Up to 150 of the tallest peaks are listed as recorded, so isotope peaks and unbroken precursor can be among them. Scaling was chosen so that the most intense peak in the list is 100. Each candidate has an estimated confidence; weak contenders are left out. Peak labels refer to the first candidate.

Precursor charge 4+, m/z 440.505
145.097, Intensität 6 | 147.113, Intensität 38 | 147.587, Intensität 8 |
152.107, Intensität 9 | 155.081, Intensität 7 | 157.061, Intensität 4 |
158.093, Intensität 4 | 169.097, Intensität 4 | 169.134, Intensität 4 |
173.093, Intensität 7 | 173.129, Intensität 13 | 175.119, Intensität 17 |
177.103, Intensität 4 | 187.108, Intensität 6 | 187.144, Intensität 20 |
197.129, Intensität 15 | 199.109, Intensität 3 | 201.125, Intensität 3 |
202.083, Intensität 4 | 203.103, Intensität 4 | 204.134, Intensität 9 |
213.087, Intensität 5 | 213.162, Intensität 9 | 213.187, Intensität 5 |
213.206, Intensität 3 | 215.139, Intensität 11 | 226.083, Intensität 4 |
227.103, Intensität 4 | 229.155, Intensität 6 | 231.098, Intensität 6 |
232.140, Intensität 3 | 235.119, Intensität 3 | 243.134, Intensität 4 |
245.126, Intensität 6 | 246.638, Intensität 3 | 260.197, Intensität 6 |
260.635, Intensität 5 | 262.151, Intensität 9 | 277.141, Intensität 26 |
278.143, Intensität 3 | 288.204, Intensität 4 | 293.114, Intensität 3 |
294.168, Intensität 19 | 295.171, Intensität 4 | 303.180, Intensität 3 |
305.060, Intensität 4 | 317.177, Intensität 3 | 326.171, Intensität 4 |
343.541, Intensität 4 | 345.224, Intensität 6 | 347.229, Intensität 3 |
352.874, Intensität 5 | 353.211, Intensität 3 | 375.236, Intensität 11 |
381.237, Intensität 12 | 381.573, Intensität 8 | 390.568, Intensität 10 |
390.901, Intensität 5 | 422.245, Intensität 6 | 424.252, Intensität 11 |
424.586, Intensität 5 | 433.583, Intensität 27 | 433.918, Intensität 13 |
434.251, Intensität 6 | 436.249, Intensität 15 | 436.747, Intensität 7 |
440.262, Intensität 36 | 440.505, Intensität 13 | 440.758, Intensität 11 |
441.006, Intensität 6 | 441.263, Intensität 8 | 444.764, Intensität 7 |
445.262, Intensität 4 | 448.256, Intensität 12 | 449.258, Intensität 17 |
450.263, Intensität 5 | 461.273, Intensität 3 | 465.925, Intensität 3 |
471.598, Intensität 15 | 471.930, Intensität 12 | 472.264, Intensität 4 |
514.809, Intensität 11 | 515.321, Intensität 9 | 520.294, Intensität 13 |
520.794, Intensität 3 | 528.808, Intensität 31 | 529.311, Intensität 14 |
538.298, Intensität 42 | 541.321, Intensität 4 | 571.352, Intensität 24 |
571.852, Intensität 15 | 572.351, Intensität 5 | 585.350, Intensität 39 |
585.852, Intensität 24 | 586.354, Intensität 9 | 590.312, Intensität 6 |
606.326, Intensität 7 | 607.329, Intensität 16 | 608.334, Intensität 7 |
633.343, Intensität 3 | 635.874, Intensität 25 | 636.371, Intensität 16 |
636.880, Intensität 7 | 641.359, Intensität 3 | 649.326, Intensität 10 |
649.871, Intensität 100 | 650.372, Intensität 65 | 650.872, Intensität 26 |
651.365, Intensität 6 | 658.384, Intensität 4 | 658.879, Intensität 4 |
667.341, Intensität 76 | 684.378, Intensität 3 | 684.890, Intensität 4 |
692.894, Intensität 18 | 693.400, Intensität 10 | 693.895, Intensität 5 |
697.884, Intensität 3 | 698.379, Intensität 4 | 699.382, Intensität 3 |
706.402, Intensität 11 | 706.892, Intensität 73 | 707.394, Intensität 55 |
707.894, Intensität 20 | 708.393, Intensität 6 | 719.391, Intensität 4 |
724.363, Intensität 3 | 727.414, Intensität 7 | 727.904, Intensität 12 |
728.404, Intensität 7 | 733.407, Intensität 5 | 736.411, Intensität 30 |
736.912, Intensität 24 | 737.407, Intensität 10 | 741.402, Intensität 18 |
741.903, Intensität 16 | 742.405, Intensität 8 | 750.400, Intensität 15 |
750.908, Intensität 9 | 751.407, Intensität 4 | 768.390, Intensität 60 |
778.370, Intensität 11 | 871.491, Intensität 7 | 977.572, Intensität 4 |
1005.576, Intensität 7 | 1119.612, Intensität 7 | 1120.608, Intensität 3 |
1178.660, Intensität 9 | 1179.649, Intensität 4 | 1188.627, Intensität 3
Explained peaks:
y1 +K	147.113
y2 +L	260.197
y3 +S	347.229
y4 +N	461.273
y5 +E	590.312
y8 +PAL	871.491
y8++	436.249
y12++	684.890
y14+++ +RP	541.321
b2 +HR	294.168
b2++	147.587
b4++ +PE	260.635
b5 +L	633.343
b5++	317.177
b7++ +VR	444.764
b9++ +PA	528.808
b9+++	352.874
b10++ +L	585.350
b10+++	390.568
b11++ +E	649.871
b11+++	433.583
b12++ +N	706.892
b12+++	471.598
b14+++ +SL	538.298
b2-NH3	277.141
b3-H2O++	187.108
b9-NH3++	520.294
b11-NH3++	641.359
b12-H2O++	697.884
b12-NH3++	698.379
b13-H2O++	741.402
precursor++++	440.505
PA internal	169.097
SL-CO internal	173.129
PE-CO internal	199.109
SL internal	201.125
NS internal	202.083
EL-CO internal	215.139
PE internal	227.103
EL internal	243.134
b2-NH3 iso1	278.143
b2 iso1	295.171
b9+++ iso1	353.211
b10+++ iso1	390.901
b11+++ iso1	433.918
b11+++ iso2	434.251
y8++ iso1	436.747
precursor++++ iso1	440.758
precursor++++ iso2	441.006
b7++ iso1	445.262
b12+++ iso1	471.930
b12+++ iso2	472.264
b9-NH3++ iso1	520.794
b9++ iso1	529.311
b10++ iso1	585.852
b10++ iso2	586.354
b11++ iso1	650.372
b11++ iso2	650.872
b12++ iso1	707.394
b12++ iso2	707.894
b12++ iso3	708.393
b13-H2O++ iso1	741.903
b13-H2O++ iso2	742.405
Rank 1: HRPELVRPALENSLK (prob. 0.99)
Modifications: none; Elemental formula: C77H131N25O22; Protein: Aldo-keto reductase family 1 member C3 (AKR1C3, P42330); Protein's organism: Homo sapiens; Termini: one end was not made by the enzyme; Residues whose order the peaks leave open: V6-R7, P8-A9

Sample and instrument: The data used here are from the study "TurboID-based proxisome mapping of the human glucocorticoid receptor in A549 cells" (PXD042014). Species: Homo sapiens. Sample conditions: strain: A549; material: cells; extract: streptavidin pull-down of biotinylated proteins. enzyme=trypsin. Data were collected with HCD fragmentation on Q Exactive HF.